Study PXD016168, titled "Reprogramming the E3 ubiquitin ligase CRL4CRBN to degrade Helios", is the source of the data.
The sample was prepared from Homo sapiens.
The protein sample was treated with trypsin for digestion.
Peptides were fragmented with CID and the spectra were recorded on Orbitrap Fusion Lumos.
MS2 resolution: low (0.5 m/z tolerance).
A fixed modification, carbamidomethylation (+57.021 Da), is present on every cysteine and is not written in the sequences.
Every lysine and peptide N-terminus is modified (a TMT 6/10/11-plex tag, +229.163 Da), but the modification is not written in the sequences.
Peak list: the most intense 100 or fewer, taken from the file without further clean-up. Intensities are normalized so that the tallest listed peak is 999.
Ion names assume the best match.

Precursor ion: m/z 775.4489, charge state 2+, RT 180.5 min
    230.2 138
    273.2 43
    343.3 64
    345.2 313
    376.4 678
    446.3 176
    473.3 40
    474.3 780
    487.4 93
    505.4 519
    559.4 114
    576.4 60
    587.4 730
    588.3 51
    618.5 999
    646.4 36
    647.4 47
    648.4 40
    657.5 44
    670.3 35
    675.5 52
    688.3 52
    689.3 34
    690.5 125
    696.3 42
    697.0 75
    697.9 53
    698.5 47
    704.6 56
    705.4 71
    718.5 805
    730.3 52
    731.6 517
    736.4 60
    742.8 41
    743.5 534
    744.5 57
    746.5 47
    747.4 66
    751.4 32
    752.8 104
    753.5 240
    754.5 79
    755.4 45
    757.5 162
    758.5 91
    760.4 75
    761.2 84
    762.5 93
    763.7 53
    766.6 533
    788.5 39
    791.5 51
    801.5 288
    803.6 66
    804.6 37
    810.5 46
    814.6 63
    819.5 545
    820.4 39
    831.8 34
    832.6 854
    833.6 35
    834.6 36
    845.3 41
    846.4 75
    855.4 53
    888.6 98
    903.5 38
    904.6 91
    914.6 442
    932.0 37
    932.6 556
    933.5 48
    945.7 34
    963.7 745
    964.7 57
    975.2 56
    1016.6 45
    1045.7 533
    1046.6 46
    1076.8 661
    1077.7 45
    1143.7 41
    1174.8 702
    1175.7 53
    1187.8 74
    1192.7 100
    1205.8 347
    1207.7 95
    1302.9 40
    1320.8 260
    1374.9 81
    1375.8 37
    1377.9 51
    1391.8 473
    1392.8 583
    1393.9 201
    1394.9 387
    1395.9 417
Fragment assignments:
376.4	y1 +K
505.4	y2 +E
618.5	y3 +L
731.6	y4 +I
832.6	y5 +T
963.7	y6 +M
1076.8	y7 +L
1205.8	y8 +E
345.2	b1 +D
474.3	b2 +E
587.4	b3 +L
718.5	b4 +M
819.5	b5 +T
932.6	b6 +I
1045.7	b7 +L
1174.8	b8 +E
487.4	y2-H2O
814.6	y5-H2O
945.7	y6-H2O
1187.8	y8-H2O
801.5	b5-H2O
914.6	b6-H2O
446.3	a2
559.4	a3
690.5	a4
791.5	a5
904.6	a6
766.6	p-H2O^2
588.3	b3 13C
820.4	b5 13C
833.6	y5 13C
933.5	b6 13C
964.7	y6 13C
1046.6	b7 13C
1077.7	y7 13C
1175.7	b8 13C
Leading candidate: DELMTILEK - very high
Molecular formula: C63[13C]8H122N12[15N]2O21S; Monoisotopic mass: 1548.8839 Da; Precursor mass error: -0.4 ppm; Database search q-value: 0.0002; From protein: Origin recognition complex subunit 3 (ORC3, Q9UBD5); Taxon: Homo sapiens; Order taken from the database: none